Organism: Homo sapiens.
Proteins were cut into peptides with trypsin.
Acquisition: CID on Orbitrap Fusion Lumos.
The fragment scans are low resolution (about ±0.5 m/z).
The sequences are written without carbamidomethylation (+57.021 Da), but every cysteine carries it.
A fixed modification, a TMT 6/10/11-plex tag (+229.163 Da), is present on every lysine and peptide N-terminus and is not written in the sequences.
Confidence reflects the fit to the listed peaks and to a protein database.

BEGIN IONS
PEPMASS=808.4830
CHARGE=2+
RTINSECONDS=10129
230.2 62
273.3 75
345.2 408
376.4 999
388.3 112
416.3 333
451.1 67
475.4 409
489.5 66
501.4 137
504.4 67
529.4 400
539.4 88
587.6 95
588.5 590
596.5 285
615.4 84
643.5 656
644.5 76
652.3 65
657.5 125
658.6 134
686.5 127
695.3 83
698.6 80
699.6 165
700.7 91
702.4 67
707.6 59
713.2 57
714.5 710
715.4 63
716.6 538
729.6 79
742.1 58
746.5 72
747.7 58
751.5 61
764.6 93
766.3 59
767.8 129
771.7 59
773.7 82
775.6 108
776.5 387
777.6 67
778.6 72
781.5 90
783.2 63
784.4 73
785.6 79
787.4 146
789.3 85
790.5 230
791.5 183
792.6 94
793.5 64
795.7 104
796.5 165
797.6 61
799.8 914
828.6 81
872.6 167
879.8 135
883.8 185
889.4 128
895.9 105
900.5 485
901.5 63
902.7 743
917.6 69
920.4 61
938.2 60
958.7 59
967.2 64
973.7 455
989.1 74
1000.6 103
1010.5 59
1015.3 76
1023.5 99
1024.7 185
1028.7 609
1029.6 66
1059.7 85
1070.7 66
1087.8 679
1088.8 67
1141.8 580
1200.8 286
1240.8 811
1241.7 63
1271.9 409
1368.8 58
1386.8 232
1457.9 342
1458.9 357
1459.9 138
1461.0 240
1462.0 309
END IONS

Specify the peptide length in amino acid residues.
Residue count: 10.

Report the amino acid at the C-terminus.
Residue: lysine (K).

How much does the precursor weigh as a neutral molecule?
With 1.00728 as the proton mass, (m/z − 1.00728) × 2 = 1614.951 Da.

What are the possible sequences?
DALNAWQLVK, probability 99%

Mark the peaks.
376.4,y1
799.8,parent-H2O 2+
1240.8,b9
902.7,y5
714.5,b5
1087.8,y7
643.5,b4
1028.7,b7
588.5,y3
1141.8,b8
716.6,y4
900.5,b6
973.7,y6
475.4,y2
1271.9,y9
345.2,b1
529.4,b3
416.3,b2
1200.8,y8
699.6,y4-NH3
501.4,a3
686.5,a5
388.3,a2
700.7,y4-NH3 isotope
615.4,a4
698.6,y4-H2O
644.5,b4 isotope
1088.8,y7 isotope
1070.7,y7-NH3
1029.6,b7 isotope
901.5,b6 isotope
715.4,b5 isotope
1241.7,b9 isotope

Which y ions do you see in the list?
y1, y2, y3, y4, y5, y6, y7, y8 and y9.

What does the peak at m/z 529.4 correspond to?
m/z 529.4 is labelled b3, which refers to the first 3 residues (DAL), charge 1+.

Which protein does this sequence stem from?
Bifunctional purine biosynthesis protein ATIC (ATIC, P31939), residues 242 to 251.